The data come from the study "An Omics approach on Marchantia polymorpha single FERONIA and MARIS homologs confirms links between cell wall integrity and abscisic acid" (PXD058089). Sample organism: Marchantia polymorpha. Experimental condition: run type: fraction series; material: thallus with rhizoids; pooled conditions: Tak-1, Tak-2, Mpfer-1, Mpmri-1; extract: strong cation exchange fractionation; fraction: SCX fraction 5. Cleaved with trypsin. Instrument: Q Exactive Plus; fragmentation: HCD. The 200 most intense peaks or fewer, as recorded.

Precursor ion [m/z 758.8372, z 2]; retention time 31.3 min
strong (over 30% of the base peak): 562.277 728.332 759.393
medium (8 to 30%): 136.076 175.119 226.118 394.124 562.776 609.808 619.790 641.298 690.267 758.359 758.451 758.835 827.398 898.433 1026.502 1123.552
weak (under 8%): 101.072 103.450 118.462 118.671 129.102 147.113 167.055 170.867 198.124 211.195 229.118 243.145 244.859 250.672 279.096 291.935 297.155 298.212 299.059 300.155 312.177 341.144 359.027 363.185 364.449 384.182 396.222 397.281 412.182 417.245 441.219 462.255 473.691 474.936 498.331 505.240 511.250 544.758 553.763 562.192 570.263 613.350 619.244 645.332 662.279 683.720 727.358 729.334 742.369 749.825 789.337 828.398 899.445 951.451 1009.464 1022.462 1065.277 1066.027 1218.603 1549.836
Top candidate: YDDPQAVSAEEHR (confident, 99%)
Precursor error: +0.6 ppm; Backbone bonds with an ion: 11 of 12; Protein match: Nuclear cap-binding protein subunit 1 (AXG93_620s1100, A0A176VS48); Position in protein: 491-503; Residues whose order the peaks leave open: Y1-D2
Fragment matches:
* 562.277 = y10++
* 728.332 = y6+
* 898.433 = y8+
* 827.398 = y7+
* 226.118 = int PQ
* 1123.552 = y10+
* 136.076 = immonium Y
* 562.776 = y10++ M+1
* 690.267 = b6+
* 175.119 = y1+
* 394.124 = b3+
* 758.835 = precursor++
* 1026.502 = y9+
* 641.298 = y5+
* 619.790 = y11++
* 312.177 = y2+
* 789.337 = b7+
* 729.334 = y6+ M+1
* 297.155 = int PQA
* 899.445 = y8+ M+1
* 412.182 = int DPQA
* 553.763 = y10-NH3++
* 505.240 = y9-NH3++
* 828.398 = y7+ M+1
* 570.263 = y4+
* 279.096 = b2+
* 396.222 = int PQAV
* 441.219 = y3+
* 101.072 = immonium Q
* 341.144 = int DPQ
* 749.825 = precursor-H2O++
* 1009.464 = y9-NH3+
* 662.279 = a6+
* 198.124 = int PQ-CO
Apparently also in the isolation window: VEAPVASHPGPEEAK (2+, m/z 759.38): y1+ 147.113, b2+ 229.118, b3+ 300.155, y7+ 727.358, y9+ 951.451, y12+ 1218.603